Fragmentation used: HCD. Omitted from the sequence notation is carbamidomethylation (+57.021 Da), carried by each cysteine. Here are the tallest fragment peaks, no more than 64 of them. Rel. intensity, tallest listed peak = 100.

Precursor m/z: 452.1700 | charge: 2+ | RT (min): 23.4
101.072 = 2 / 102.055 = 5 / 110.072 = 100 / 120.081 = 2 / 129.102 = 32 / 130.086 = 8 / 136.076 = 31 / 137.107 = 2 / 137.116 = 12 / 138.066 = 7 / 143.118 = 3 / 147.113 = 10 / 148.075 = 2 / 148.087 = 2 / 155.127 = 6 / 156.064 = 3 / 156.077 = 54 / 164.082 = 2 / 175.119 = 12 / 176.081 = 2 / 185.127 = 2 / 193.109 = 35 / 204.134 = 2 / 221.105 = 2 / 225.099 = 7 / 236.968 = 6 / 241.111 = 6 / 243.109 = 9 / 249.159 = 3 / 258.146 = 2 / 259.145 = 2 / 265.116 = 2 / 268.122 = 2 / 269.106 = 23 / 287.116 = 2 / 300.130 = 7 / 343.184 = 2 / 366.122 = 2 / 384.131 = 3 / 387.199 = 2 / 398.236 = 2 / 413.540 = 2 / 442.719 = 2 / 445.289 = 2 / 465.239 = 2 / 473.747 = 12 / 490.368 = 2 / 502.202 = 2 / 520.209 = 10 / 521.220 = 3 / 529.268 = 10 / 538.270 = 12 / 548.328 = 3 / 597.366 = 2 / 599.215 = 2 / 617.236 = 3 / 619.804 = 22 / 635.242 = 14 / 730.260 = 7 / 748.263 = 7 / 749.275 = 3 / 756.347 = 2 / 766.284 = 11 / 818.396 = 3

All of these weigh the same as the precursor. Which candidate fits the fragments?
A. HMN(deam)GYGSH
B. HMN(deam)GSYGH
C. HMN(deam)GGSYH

A, HMN(deam)GYGSH.

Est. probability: 90%
Peak labels: 110.072 [Imm-H], 136.076 [Imm-Y], 138.066 [y1-H2O], 156.077 [y1], 225.099 [y2-H2O], 241.111 [a2], 243.109 [y2], 269.106 [b2], 300.130 [y3], 366.122 [b3-H2O], 384.131 [b3], 502.202 [y5-H2O], 520.209 [y5], 617.236 [y6-H2O], 635.242 [y6], 730.260 [b7-H2O], 748.263 [b7], 766.284 [y7]